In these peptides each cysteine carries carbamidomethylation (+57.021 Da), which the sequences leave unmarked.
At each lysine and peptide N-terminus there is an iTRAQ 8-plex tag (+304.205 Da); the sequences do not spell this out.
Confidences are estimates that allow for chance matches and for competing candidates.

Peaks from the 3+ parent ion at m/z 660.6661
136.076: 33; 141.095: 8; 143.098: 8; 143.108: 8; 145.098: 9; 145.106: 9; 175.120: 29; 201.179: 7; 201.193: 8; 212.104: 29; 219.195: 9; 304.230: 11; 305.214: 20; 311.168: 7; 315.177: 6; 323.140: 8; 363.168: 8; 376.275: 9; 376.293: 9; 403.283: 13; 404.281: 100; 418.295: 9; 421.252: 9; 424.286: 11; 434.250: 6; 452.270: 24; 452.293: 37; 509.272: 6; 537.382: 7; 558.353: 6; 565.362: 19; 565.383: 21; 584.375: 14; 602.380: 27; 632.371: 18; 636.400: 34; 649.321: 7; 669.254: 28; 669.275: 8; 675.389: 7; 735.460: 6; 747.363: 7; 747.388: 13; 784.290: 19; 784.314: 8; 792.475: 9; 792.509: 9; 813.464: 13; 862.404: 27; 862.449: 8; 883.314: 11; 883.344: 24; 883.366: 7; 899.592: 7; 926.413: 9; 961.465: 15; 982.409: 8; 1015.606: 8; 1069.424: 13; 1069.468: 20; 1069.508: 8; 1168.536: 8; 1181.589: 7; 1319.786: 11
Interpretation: FIAVGYVDDM[Oxidation]QFVR [90%]
Modifications: oxidation on M10; Molecular formula: C84[13C]7H138N21[15N]O25S; Calculated monoisotopic mass: 1979.0129 Da; Explained intensity: 21%; Cleavages seen: 6 of 13; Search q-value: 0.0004; Taxon: Felis catus
What each peak is:
136.08 imm. Y
175.12 y1
421.25 y3
424.29 a1
565.36 b2
636.40 b3
735.46 b4
862.40 y7-CH4SO
926.41 y7
961.47 y8-CH4SO

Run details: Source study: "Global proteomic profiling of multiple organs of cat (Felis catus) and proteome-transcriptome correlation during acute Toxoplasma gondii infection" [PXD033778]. Source species: Felis catus. Conditions of this sample: time: 7 days post-infection. Proteins were subjected to digestion with trypsin. The instrument was TripleTOF 5600.